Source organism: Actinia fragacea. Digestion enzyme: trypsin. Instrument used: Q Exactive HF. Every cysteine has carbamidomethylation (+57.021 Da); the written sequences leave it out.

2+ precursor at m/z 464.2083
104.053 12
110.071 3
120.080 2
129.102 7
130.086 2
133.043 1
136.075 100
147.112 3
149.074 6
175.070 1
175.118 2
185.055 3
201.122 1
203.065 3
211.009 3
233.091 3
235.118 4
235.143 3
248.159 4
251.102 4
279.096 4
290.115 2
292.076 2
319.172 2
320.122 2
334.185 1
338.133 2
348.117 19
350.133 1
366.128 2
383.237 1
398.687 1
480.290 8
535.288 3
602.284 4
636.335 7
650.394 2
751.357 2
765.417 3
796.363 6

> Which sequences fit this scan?
MCTGMVTK
Confidence: very high, 99%

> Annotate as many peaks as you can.
imm. M = 104.053 | y_1-18 = 129.102 | y_1-17 = 130.086 | imm. C(cam) = 133.043 | y_1 = 147.112 | y_2 = 248.159 | b_2 = 292.076 | y_7^2 = 398.687 | y_5 = 535.288 | y_6 = 636.335 | y_7 = 796.363
Apparently also in the isolation window: YDAVPHVK, 2+, precursor 464.75. Ions: b_2 = 279.096 | b_3 = 350.133 | y_3 = 383.237 | y_4 = 480.290 | y_6 = 650.394 | y_7 = 765.417